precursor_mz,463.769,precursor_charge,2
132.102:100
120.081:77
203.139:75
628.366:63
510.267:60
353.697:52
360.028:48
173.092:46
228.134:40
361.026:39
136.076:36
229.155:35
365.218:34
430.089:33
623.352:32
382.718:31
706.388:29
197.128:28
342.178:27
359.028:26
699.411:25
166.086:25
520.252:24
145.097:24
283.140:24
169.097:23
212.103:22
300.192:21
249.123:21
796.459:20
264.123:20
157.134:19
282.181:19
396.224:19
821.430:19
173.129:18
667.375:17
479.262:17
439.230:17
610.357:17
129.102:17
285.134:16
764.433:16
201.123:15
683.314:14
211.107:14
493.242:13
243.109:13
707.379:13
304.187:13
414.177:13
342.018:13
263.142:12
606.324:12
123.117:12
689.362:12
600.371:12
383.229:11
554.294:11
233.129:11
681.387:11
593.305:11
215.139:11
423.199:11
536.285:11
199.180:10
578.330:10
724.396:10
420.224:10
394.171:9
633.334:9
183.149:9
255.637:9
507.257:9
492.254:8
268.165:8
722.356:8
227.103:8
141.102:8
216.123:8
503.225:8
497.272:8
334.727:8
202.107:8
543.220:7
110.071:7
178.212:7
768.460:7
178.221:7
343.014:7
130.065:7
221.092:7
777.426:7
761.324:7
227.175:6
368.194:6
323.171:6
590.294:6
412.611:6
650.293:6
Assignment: VQNPALTAL
ID confidence: secure
Alternatives: -
Formula: C41H71N11O13
Monoisotopic mass: 925.5233 Da
Matched intensity: 29%
Bonds covered: 7 of 8
Protein: Sterol regulatory element-binding protein 2 (SREBF2, Q12772)
Location: 269-277
Precursor neutral mass: 925.523 Da
Residues the ladder does not order: V1-Q2
Fragment assignments: 132.102 y1, 203.139 y2, 211.107 b2-NH3, 228.134 b2, 282.181 int PAL, 283.140 int NPA, 304.187 y3, 342.178 b3, 383.229 int PALT, 396.224 int NPAL, 439.230 b4, 492.254 b5-H2O, 493.242 b5-NH3, 510.267 b5, 606.324 b6-NH3, 623.352 b6, 681.387 y7-H2O, 706.388 b7-H2O, 707.379 b7-NH3, 724.396 b7, 777.426 b8-H2O

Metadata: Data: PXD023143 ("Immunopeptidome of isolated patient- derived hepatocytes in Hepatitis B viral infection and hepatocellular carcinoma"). The sample originates from Homo sapiens. The sample: extract: HLA-I bound peptides (immunoprecipitation). No protease was used to prepare these peptides. The spectra come from Orbitrap Fusion Lumos, and fragmentation was by HCD.